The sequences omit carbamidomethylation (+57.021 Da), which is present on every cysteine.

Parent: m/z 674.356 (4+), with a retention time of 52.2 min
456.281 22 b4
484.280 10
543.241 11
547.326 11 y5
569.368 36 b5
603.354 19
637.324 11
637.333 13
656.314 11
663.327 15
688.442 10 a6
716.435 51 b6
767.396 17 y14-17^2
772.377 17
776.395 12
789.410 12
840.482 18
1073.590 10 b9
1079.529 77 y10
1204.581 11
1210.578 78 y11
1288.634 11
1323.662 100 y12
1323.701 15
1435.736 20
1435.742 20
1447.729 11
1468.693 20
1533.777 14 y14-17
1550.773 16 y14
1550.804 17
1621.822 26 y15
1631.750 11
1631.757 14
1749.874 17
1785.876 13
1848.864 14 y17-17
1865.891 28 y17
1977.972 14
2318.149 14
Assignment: IKDVIFLDEANILMSTTQDGSQKK
Estimated probability: 90%
Modified residues: none | Bond coverage: 10 of 23 | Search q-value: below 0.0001 | Protein: TlpA family protein disulfide reductase (D1632_04710, A0A3M7LEG8) | Location: 101-124 | Taxon: Chryseobacterium nematophagum | Neutral mass: 2693.395 Da | Order taken from the database: I1-V4, D8-E9, N11-I12, S15-D19, G20-K24

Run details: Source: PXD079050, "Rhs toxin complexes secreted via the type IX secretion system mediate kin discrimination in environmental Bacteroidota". The sample was obtained from Chryseobacterium nematophagum. Sample conditions: material: culture supernatant (secreted proteins); time: overnight culture; extract: TCA precipitation. Digestion enzyme: trypsin. Instrument | timsTOF HT.